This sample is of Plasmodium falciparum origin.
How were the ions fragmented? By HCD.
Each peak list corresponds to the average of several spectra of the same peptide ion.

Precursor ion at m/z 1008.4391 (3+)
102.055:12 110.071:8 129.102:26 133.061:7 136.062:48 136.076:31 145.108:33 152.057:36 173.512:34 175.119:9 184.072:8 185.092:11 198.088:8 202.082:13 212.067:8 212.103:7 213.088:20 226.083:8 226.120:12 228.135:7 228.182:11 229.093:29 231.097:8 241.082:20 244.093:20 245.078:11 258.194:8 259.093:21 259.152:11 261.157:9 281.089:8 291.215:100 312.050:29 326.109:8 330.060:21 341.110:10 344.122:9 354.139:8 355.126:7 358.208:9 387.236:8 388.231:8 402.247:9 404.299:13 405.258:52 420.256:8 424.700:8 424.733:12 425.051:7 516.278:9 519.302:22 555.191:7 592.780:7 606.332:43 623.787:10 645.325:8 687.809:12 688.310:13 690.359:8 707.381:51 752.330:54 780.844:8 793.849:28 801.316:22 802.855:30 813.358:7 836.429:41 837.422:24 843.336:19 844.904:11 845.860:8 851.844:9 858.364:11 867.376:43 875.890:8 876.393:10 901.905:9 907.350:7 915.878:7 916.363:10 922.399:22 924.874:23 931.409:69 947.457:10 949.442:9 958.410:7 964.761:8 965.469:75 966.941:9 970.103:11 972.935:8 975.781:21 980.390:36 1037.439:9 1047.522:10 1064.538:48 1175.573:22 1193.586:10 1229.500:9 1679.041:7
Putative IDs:
1) [iTRAQ4plex]-LEEERS[Phospho]NTC[Carbamidomethyl]EETEQVEETSNNK[iTRAQ4plex]	0.50
2) [iTRAQ4plex]-LEEERSNT[Phospho]C[Carbamidomethyl]EETEQVEETSNNK[iTRAQ4plex]	0.45
Positional isomers that this scan does not fully resolve.
Peak labels under the best match:
* 291.215 = y1+
* 965.469 = y7+
* 931.409 = b14-H3PO4++
* 752.330 = b11-H3PO4++
* 405.258 = y2+
* 707.381 = y5+
* 1064.538 = y8+
* 606.332 = y4+
* 867.376 = b13-H3PO4++
* 836.429 = y6+
* 980.390 = b14++
* 145.108 = tag ion
* 802.855 = b12-H3PO4++
* 229.093 = internal NN
* 837.422 = y6+ isotope
* 519.302 = y3+
* 801.316 = b11++
* 1175.573 = y9-NH3+
* 259.093 = internal EE
* 975.781 = precursor-H3PO4+++
* 213.088 = internal ET-H2O
* 241.082 = internal EE-H2O
* 843.336 = b12-NH3++
* 202.082 = internal SN
* 688.310 = b10-H3PO4++ isotope
* 687.809 = b10-H3PO4++
* 102.055 = imm E
* 947.457 = y7-H2O+
* 916.363 = b13++
* 1047.522 = y8-NH3+
* 851.844 = b12++
* 516.278 = b3+
* 258.194 = b1+
* 387.236 = b2+
* 645.325 = b4+
* 690.359 = y5-NH3+
* 184.072 = internal SN-H2O
* 231.097 = internal ET
* 388.231 = y2-NH3+
* 228.135 = internal QV
* 907.350 = b13-H2O++